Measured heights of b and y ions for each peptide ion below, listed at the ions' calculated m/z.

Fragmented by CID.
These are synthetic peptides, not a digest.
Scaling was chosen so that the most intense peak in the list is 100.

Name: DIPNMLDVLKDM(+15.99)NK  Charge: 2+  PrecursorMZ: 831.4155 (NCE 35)
<261.156, 2> [y2]
<326.171, 2> [b3]
<408.191, 3> [y3]
<523.218, 4> [y4]
<570.310, 2> [b10^2]
<571.254, 7> [b5]
<611.812, 1> [y10^2]
<651.313, 4> [y5]
<668.834, 1> [y11^2]
<684.339, 2> [b6]
<717.360, 100> [y12^2]
<764.397, 5> [y6]
<773.902, 22> [y13^2]
<799.365, 34> [b7]
<863.466, 7> [y7]
<898.434, 2> [b8]
<978.492, 7> [y8]
<1011.518, 2> [b9]
<1091.577, 5> [y9]
<1222.617, 2> [y10]
<1254.640, 3> [b11]
<1433.713, 3> [y12]

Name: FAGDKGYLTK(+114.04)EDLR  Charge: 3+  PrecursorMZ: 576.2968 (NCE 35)
<175.119, 3> [y1]
<219.113, 14> [b2]
<260.132, 1> [b5^2]
<288.203, 88> [y2]
<387.709, 14> [y5^2]
<391.161, 4> [b4]
<403.230, 11> [y3]
<426.716, 2> [b8^2]
<438.233, 25> [y6^2]
<477.240, 3> [b9^2]
<494.775, 11> [y7^2]
<519.256, 5> [b5]
<532.273, 39> [y4]
<598.309, 13> [b10^2]
<604.817, 1> [y9^2]
<662.830, 14> [b11^2]
<668.865, 13> [y10^2]
<720.344, 64> [b12^2]
<726.378, 8> [y11^2]
<739.341, 14> [b7]
<754.889, 100> [y12^2]
<774.410, 16> [y5]
<776.886, 5> [b13^2]
<790.407, 26> [y13^2]
<852.425, 22> [b8]
<875.458, 11> [y6]
<953.473, 11> [b9]
<988.542, 2> [y7]
<1208.627, 2> [y9]

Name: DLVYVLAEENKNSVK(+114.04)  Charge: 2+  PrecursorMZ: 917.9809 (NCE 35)
<261.156, 18> [y1]
<328.187, 18> [b3]
<360.224, 20> [y2]
<447.256, 14> [y3]
<491.250, 30> [b4]
<561.299, 13> [y4]
<566.783, 1> [y9^2]
<590.318, 34> [b5]
<623.325, 2> [y10^2]
<637.835, 2> [b11^2]
<672.859, 8> [y11^2]
<689.394, 18> [y5]
<694.856, 1> [b12^2]
<703.403, 24> [b6]
<738.372, 8> [b13^2]
<754.391, 18> [y12^2]
<774.440, 26> [b7]
<787.907, 2> [b14^2]
<803.437, 37> [y6]
<860.467, 3> [y14^2]
<903.482, 13> [b8]
<932.480, 26> [y7]
<1032.525, 18> [b9]
<1061.522, 54> [y8]
<1132.559, 71> [y9]
<1146.568, 6> [b10]
<1245.643, 53> [y10]
<1274.663, 7> [b11]
<1344.712, 15> [y11]
<1388.706, 18> [b12]
<1475.738, 23> [b13]
<1507.775, 7> [y12]
<1574.806, 100> [b14]